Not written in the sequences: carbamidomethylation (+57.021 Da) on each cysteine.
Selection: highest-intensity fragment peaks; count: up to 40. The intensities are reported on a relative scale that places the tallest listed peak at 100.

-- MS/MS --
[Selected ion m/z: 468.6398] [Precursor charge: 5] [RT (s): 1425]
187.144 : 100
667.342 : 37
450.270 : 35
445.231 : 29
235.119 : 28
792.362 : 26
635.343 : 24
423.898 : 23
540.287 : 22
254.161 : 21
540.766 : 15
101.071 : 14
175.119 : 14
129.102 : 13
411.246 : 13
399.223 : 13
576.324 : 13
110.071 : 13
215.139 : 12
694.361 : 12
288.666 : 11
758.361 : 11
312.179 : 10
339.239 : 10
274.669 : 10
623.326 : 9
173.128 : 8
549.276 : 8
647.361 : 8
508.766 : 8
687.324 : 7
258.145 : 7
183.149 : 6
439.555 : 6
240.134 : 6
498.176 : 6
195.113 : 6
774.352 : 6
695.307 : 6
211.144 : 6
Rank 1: TLPHSLGGAGDPRPPQAM(+15.99)EVHR (0.90)
Modifications: oxidation on M18
Molecular formula: C99H159N33O31S
Monoisotopic mass: 2338.1600 Da
Precursor mass error: +1.1 ppm
Matched intensity: 73%
Bond coverage: 9 of 21
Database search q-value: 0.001
Interpreted peaks:
* 175.119 = y1
* 312.179 = y2
* 411.246 = y3
* 540.287 = y4
* 687.324 = y5
* 758.361 = y6
* 540.766 = y9²⁺
* 667.342 = y11²⁺
* 445.231 = y11³⁺
* 215.139 = b2
* 623.326 = y5-CH4SO
* 694.361 = y6-CH4SO
* 508.766 = y9-CH4SO²⁺
* 635.343 = y11-CH4SO²⁺
* 187.144 = a2
* 183.149 = internal LP-CO
* 195.113 = internal PP
* 211.144 = internal LP
* 235.119 = internal PH
* 240.134 = internal SLG-H2O
* 254.161 = internal PR
* 258.145 = internal SLG
* 549.276 = internal PHSLGG
* 576.324 = internal PRPPQ
* 647.361 = internal PRPPQA
* 101.071 = Imm-Q
* 110.071 = Imm-H

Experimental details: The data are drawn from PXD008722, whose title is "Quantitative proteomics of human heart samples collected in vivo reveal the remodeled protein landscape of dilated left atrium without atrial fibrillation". The sample under study is from Homo sapiens. Experimental condition: material: right atrium biopsy; clinical group: mitral valve regurgitation; fraction: 12. Proteins were digested with trypsin. The mass spectrometer used was Q Exactive, with HCD as the fragmentation method.